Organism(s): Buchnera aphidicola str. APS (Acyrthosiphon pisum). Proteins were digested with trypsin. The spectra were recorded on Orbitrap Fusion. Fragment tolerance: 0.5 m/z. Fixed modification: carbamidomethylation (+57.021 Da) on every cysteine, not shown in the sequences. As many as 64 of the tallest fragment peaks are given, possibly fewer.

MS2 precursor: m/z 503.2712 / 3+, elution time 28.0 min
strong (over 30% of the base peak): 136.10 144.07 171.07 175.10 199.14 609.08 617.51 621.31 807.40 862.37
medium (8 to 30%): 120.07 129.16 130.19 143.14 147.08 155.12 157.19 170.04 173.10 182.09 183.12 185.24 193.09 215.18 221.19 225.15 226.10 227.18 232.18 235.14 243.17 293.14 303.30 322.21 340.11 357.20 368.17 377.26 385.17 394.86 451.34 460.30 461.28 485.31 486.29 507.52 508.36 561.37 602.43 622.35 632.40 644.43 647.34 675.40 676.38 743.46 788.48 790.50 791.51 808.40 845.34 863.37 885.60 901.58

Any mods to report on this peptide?
No.

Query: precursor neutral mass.
That works out to 1506.792 Da: (m/z − 1.00728) × 3.

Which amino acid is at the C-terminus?
R, that is, arginine.

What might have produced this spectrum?
#1 YGAPPHAGIALGLDR	95%

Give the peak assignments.
175.10 -> y1; 460.30 -> y4; 885.60 -> y9; 609.08 -> y12(2+); 221.19 -> b2; 385.17 -> y3-H2O; 193.09 -> a2; 644.43 -> y6 or y13(2+); 136.10 -> imm. Y

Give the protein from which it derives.
Aspartate--tRNA ligase (aspS, P57401), residues 523 to 537.

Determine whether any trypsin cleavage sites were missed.
The peptide contains none.

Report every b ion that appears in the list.
b2.

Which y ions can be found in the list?
y1, y4, y9 and y12.